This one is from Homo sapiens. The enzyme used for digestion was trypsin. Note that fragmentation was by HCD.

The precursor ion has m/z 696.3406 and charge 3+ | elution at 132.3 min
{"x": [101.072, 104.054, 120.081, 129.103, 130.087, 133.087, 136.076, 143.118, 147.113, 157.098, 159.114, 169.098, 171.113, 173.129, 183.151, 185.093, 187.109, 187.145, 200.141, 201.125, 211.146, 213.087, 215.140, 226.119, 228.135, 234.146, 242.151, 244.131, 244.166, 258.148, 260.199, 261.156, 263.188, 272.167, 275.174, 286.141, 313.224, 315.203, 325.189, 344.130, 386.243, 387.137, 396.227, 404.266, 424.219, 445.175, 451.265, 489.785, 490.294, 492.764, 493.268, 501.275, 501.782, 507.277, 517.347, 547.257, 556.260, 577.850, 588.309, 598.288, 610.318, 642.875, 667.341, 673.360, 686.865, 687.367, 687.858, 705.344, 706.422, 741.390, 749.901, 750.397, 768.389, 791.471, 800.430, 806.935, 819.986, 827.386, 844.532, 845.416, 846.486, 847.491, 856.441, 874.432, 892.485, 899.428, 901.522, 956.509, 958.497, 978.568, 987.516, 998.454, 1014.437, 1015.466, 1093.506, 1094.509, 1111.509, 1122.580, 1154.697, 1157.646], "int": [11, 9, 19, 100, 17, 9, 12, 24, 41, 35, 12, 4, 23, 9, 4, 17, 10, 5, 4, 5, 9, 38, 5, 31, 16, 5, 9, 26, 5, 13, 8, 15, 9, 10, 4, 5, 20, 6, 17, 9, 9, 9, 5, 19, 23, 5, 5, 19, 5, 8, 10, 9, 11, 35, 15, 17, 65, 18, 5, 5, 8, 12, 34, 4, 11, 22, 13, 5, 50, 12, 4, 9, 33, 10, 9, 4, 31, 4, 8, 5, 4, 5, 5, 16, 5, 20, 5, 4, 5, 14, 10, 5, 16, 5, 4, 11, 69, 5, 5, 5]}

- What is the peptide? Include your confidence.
  GVSVSSSTTGLPDMTGSVYNK - 99%

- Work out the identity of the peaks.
  immonium M at 104.054, a2 at 129.103, y1-NH3 at 130.087, immonium Y at 136.076, int. GL-CO at 143.118, y1 at 147.113, b2 at 157.098, int. VS-CO at 159.114, int. VS-H2O at 169.098, int. GL at 171.113, int. LP-CO at 183.151, int. PD-CO at 185.093, int. VS at 187.109, int. LP at 211.146, int. PD at 213.087, b3-H2O at 226.119, b3 at 244.131, y2 at 261.156, b4-H2O at 325.189, int. PDM at 344.130, y3 at 424.219, int. PDMT at 445.175, y10-H2O 2+ at 547.257, y10 2+ at 556.260, y5 at 610.318, y6 at 667.341, b8 at 705.344, y7 at 768.389, y8 at 899.428, b11-H2O at 958.497, y10-H2O at 1093.506, y10 at 1111.509

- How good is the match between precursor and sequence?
  Taking 696.3369 as the calculated m/z, the error equals +5.3 ppm.

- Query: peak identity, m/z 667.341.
  Assignment for m/z 667.341: y6, i.e. the last 6 residues (GSVYNK), charge 1+.

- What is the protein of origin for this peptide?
  Ubiquitin-associated protein 2 (UBAP2, Q5T6F2), residues 1002 to 1022.